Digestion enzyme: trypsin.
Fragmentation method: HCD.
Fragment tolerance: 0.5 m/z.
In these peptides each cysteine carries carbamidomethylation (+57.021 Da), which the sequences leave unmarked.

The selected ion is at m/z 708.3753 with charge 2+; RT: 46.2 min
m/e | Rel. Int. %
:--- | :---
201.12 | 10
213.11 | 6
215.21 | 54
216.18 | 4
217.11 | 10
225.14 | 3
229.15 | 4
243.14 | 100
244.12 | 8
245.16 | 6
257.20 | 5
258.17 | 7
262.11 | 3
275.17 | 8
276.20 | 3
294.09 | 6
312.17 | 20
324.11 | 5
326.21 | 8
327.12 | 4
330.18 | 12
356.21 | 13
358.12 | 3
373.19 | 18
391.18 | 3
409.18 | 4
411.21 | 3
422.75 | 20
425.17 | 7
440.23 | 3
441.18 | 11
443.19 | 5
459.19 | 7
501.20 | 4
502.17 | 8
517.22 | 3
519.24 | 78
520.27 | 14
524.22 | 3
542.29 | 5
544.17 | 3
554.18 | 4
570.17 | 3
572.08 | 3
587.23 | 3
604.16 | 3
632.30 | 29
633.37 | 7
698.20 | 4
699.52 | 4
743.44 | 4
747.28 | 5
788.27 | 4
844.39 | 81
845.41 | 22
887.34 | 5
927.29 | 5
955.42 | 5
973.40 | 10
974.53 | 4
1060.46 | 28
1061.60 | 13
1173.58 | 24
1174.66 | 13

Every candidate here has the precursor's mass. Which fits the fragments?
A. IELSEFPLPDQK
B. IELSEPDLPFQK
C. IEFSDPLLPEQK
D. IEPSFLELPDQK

It is B, IELSEPDLPFQK. Matches among the b and y ions: 11 for A, 14 for B, 5 for C and 4 for D.

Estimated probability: 0.99
Identified fragments:
  215.21 a(2)
  225.14 b(2)-H2O
  243.14 b(2)
  257.20 y(2)-H2O
  258.17 y(2)-NH3
  275.17 y(2)
  356.21 b(3)
  422.75 y(7)²⁺
  425.17 b(4)-H2O
  443.19 b(4)
  501.20 y(4)-H2O
  502.17 y(4)-NH3
  519.24 y(4)
  520.27 y(4)+i
  544.17 a(5)
  554.18 b(5)-H2O
  587.23 y(10)²⁺
  632.30 y(5)
  633.37 y(5)+i
  747.28 y(6)
  844.39 y(7)
  845.41 y(7)+i
  955.42 y(8)-H2O
  973.40 y(8)
  974.53 y(8)+i
  1060.46 y(9)
  1061.60 y(9)+i
  1173.58 y(10)
  1174.66 y(10)+i